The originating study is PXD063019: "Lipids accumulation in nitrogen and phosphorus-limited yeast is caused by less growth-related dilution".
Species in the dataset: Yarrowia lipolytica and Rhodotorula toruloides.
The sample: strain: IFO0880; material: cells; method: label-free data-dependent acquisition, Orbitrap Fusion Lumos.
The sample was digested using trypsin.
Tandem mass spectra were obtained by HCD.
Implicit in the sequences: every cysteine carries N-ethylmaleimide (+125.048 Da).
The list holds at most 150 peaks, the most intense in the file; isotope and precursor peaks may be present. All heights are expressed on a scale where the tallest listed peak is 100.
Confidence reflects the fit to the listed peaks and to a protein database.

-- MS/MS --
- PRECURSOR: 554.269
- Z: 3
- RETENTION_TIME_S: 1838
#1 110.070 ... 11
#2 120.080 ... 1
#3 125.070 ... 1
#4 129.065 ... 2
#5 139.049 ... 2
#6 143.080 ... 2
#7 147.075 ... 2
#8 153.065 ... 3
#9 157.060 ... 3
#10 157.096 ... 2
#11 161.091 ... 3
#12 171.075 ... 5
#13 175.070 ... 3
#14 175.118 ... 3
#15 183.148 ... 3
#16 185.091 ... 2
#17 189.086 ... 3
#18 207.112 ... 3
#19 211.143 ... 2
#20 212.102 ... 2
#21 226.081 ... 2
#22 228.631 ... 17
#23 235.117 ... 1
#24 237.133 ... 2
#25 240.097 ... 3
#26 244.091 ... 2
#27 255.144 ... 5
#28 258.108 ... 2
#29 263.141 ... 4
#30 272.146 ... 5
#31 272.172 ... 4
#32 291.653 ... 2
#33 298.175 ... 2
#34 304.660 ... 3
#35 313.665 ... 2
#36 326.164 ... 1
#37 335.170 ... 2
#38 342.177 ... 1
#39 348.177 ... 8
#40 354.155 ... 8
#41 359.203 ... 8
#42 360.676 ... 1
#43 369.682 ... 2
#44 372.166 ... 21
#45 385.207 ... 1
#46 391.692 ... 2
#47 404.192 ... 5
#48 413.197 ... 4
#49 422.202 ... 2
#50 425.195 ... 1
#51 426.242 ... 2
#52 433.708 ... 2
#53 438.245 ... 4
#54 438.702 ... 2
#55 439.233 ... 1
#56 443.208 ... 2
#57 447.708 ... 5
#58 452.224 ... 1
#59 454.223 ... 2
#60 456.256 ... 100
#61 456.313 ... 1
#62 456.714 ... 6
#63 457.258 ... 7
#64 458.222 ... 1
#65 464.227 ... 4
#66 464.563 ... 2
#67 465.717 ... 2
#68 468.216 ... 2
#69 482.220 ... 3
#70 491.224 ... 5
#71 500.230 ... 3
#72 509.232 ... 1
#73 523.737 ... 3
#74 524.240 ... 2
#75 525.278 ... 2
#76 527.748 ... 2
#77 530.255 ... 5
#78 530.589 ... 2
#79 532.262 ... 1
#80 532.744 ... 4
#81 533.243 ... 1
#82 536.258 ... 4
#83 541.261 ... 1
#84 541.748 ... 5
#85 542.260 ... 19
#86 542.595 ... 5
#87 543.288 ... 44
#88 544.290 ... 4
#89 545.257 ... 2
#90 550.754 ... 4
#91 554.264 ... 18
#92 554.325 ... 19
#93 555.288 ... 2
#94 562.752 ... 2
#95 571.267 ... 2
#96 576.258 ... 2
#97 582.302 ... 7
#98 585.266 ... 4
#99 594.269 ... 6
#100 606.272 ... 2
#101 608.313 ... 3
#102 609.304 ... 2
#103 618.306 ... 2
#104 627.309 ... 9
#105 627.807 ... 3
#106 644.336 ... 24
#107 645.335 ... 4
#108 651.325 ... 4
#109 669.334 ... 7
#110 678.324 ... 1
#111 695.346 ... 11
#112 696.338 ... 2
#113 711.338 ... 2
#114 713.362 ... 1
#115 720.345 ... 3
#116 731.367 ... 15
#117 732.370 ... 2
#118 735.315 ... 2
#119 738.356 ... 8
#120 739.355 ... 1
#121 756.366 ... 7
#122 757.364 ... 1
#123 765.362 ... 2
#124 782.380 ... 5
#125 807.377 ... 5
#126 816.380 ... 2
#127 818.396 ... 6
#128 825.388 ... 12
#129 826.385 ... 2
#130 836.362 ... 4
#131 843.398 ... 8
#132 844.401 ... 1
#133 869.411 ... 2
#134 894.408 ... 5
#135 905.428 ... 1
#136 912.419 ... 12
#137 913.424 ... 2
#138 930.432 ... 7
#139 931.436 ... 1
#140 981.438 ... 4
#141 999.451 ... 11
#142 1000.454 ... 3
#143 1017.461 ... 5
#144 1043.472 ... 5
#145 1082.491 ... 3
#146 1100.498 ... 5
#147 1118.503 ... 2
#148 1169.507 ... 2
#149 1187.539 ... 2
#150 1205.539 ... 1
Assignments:
y1 +R: 175.118
y2 +P: 272.172
y3 +S: 359.203
y4 +P: 456.256
y4 2+: 228.631
y5 +S: 543.288
y5 2+: 272.146
y6 +T: 644.336
y7 +S: 731.367
y8 +S: 818.396
y9 +S: 905.428
b3 +SFH: 372.166
b5 +PL: 582.302
b5 2+: 291.653
b6 +S: 669.334
b6 2+: 335.170
b7 +S: 756.366
b8 +S: 843.398
b8 2+: 422.202
b9 +S: 930.432
b9 2+: 465.717
b10 +S: 1017.461
b10 2+: 509.232
b11 +T: 1118.503
b12 +S: 1205.539
y2-NH3: 255.144
y3-NH3: 342.177
y4-H2O: 438.245
y4-NH3: 439.233
y5-H2O: 525.278
y5-H2O 2+: 263.141
y6-NH3: 627.309
y6-H2O 2+: 313.665
y7-H2O: 713.362
b3-H2O: 354.155
b6-H2O: 651.325
b6-H2O 2+: 326.164
b7-H2O: 738.356
b7-H2O 2+: 369.682
b8-H2O: 825.388
b8-H2O 2+: 413.197
b9-H2O: 912.419
b9-H2O 2+: 456.714
b10-H2O: 999.451
b10-H2O 2+: 500.230
b11-H2O: 1100.498
b11-H2O 2+: 550.754
b12-H2O: 1187.539
b12-H2O 2+: 594.269
a2: 207.112
prec 3+: 554.264
internal-SS-CO: 147.075
internal-SS-H2O: 157.060
internal-SP-CO: 157.096
internal-ST-CO: 161.091
internal-ST-H2O: 171.075
internal-SS: 175.070
internal-PL-CO: 183.148
internal-SP: 185.091
internal-ST: 189.086
internal-PL: 211.143
internal-HP: 235.117
internal-PLS: 298.175
internal-PLSS: 385.207
imm H: 110.070
imm F: 120.080
y4 isotope: 457.258
y5 isotope: 544.290
y6 isotope: 645.335
y7 isotope: 732.370
b7-H2O isotope: 739.355
b7 isotope: 757.364
b8-H2O isotope: 826.385
b8 isotope: 844.401
b9-H2O isotope: 913.424
b9 isotope: 931.436
b10-H2O isotope: 1000.454
Possible peptides:
1) SFHPLSSSSSTSPSPR	very strong
Formula: C70H109N21O26; Calculated mass: 1659.7853 Da; Bonds covered: 12 of 15; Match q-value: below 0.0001; Neutral mass: 1659.785 Da; Cleavage: one end was not made by the enzyme